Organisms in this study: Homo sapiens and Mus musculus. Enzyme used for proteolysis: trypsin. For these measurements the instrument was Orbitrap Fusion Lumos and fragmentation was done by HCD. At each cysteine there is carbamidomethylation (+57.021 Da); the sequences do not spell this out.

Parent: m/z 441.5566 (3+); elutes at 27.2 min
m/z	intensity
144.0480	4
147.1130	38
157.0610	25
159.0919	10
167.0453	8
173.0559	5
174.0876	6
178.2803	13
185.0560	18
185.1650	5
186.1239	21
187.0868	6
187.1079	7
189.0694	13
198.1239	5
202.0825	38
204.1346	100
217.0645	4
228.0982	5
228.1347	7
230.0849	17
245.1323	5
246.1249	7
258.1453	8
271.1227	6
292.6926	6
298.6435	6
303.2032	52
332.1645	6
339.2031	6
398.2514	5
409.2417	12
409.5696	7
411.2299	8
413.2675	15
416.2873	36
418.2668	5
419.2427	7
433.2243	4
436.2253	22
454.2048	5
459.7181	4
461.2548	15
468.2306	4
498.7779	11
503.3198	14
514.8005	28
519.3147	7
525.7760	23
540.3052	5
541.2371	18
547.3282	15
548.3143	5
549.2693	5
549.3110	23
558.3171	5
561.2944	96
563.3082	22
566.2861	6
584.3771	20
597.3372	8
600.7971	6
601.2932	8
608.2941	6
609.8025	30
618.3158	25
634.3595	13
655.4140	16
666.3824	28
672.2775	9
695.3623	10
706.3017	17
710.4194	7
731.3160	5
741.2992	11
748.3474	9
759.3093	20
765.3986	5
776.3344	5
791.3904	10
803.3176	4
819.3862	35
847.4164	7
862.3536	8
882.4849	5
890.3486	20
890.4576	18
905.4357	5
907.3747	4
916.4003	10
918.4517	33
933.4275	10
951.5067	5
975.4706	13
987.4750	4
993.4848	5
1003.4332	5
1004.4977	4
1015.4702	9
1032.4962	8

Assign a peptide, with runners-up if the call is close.
SNAERMSMLVGK, almost certain

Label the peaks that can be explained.
147.1130 y1
174.0876 a2
185.0560 b2-NH3
186.1239 y2-H2O
187.1079 y2-NH3
202.0825 b2
204.1346 y2
245.1323 internal ML
271.1227 b5-NH3++
303.2032 y3
332.1645 internal SML
416.2873 y4
461.2548 y8++
525.7760 y9++
541.2371 b5-NH3
547.3282 y5
561.2944 y10++
609.8025 y11-NH3++
618.3158 y11++
634.3595 y6
672.2775 b6-NH3
759.3093 b7-NH3
765.3986 y7
776.3344 b7
890.3486 b8-NH3
907.3747 b8
1003.4332 b9-NH3